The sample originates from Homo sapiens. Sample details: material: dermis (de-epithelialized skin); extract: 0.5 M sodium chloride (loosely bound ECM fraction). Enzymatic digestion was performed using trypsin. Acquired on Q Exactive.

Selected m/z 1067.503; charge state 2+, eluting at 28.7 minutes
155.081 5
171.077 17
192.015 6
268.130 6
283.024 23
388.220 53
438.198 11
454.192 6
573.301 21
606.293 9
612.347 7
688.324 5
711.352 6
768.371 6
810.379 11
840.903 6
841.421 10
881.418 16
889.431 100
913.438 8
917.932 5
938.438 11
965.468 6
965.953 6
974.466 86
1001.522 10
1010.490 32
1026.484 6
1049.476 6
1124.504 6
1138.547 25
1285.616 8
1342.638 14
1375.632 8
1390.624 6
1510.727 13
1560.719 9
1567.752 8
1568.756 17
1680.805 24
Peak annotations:
388.22  y4
573.30  y6
688.32  y7
913.44  y10
1010.49  y11
1138.55  y13
1285.62  y14
1342.64  y15
1510.73  y17
1567.75  y18
1680.81  y19
840.90  y19++
889.43  y20++
917.93  y21++
974.47  y22++
454.19  b5
1124.50  b13
1375.63  b16
965.47  y22-H2O++
965.95  y22-NH3++
1049.48  b12-H2O
155.08  int. GP
171.08  int. P[Oxidation]G
268.13  int. P[Oxidation]GP
438.20  int. P[Oxidation]GPP[Oxidation]G
Shortlist:
#1 GEP[Oxidation]GPP[Oxidation]GPAGFAGPPGADGQP[Oxidation]GAK, 0.40